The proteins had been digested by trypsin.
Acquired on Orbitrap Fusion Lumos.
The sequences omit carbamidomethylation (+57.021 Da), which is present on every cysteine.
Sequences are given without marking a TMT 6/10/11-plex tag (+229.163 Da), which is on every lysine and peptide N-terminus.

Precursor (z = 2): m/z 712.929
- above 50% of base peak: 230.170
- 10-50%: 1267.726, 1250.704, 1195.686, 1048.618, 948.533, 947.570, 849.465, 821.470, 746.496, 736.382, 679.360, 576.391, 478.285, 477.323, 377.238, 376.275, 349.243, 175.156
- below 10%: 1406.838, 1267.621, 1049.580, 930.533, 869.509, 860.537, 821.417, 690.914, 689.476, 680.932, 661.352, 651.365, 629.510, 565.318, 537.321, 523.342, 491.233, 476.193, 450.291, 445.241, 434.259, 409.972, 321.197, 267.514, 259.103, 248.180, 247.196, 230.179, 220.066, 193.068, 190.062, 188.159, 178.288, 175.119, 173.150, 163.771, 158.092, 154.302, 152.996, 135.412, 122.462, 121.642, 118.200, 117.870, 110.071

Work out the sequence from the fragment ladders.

The precursor ion at m/z 712.929 carries charge 2+, so its neutral mass is 1423.843 Da.

y series | from C-terminus | start H2O + H+ (19.018):
y1 376.275: +357.257 = K(+229.16)
y2 477.323: +101.048 = T
y3 576.391: +99.068 = V
y4 689.476: +113.085 = L/I
y5 746.496: +57.020 = G
y6 860.537: +114.041 = N
y7 947.570: +87.033 = S
y8 1048.618: +101.048 = T
Final y -> MH+: 376.23 = F with the terminal +229.16

b ions: N-terminus first, starting mass one proton (1.007):
b1 377.238: +376.231 = F with the terminal +229.16
b2 478.285: +101.047 = T
b3 565.318: +87.033 = S
b4 679.360: +114.042 = N
b5 736.382: +57.022 = G
b6 849.465: +113.083 = L/I
b7 948.533: +99.068 = V
b8 1049.580: +101.047 = T
MH+ minus water minus the last b ion: 357.26 = K(+229.16)

The peptide in the match is FTSNGLVTK, at 1423.844 Da by calculation. Caveat: nothing in these steps tells L from I.

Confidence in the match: confident
Assignments:
ion	m/z
tag ion	230.170
int(SNG)	259.103
a1	349.243
y1	376.275
b1	377.238
a2	450.291
y2	477.323
b2	478.285
a3	537.321
b3	565.318
y3	576.391
a4	651.365
b4-18	661.352
b4	679.360
y4	689.476
b5	736.382
y5	746.496
a6	821.470
b6	849.465
y6	860.537
y7	947.570
b7	948.533
y8	1048.618
b8	1049.580